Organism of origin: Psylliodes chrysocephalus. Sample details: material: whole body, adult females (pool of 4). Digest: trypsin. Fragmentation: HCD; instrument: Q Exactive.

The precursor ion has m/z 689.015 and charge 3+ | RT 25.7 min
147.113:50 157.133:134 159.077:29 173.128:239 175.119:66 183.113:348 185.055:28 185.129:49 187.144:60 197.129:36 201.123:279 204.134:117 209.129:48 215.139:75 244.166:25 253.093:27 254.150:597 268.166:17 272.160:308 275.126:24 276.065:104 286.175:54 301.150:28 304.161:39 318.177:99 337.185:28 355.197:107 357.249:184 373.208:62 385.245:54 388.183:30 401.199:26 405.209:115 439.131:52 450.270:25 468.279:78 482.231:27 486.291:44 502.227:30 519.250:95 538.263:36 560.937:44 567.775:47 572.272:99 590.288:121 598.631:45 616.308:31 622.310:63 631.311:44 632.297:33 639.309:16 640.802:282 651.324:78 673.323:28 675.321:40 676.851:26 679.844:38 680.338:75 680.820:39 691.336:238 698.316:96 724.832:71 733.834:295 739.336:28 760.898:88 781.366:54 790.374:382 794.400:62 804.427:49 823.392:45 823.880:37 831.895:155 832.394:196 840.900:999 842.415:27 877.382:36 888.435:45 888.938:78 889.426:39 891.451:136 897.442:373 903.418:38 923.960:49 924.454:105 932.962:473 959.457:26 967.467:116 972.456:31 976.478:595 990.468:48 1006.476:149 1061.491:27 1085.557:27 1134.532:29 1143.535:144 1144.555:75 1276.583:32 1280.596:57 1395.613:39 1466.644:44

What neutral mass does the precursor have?
The neutral mass is 2064.023 Da, from (m/z − 1.00728) × 3.

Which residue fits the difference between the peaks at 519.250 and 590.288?
The separation is 71.038, consistent with alanine (A) at residue mass 71.037.

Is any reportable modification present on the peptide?
No reportable modification.

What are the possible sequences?
ISAITLADHHDSITANSNGK
P(correct): 99%

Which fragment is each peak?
[(147.113, "y1"), (204.134, "y2"), (318.177, "y3"), (405.209, "y4"), (519.250, "y5"), (590.288, "y6"), (691.336, "y7"), (804.427, "y8"), (891.451, "y9"), (1006.476, "y10"), (1143.535, "y11"), (572.272, "y11^2"), (1280.596, "y12"), (640.802, "y12^2"), (1395.613, "y13"), (698.316, "y13^2"), (733.834, "y14^2"), (790.374, "y15^2"), (840.900, "y16^2"), (897.442, "y17^2"), (598.631, "y17^3"), (932.962, "y18^2"), (976.478, "y19^2"), (651.324, "y19^3"), (201.123, "b2"), (272.160, "b3"), (385.245, "b4"), (486.291, "b5"), (631.311, "b12^2"), (301.150, "y3-NH3"), (388.183, "y4-NH3"), (502.227, "y5-NH3"), (673.323, "y7-H2O"), (724.832, "y14-H2O^2"), (781.366, "y15-H2O^2"), (831.895, "y16-H2O^2"), (832.394, "y16-NH3^2"), (888.435, "y17-H2O^2"), (923.960, "y18-H2O^2"), (924.454, "y18-NH3^2"), (967.467, "y19-H2O^2"), (183.113, "b2-H2O"), (254.150, "b3-H2O"), (468.279, "b5-H2O"), (622.310, "b12-H2O^2"), (173.128, "a2"), (244.166, "a3"), (357.249, "a4"), (157.133, "AI-CO internal"), (159.077, "SA internal"), (185.129, "AI internal"), (187.144, "IT-CO internal"), (197.129, "IT-H2O internal"), (215.139, "IT internal"), (253.093, "DH internal"), (268.166, "AIT-H2O internal"), (275.126, "HH internal"), (286.175, "AIT internal"), (373.208, "SAIT internal"), (888.938, "y17-H2O^2+i")]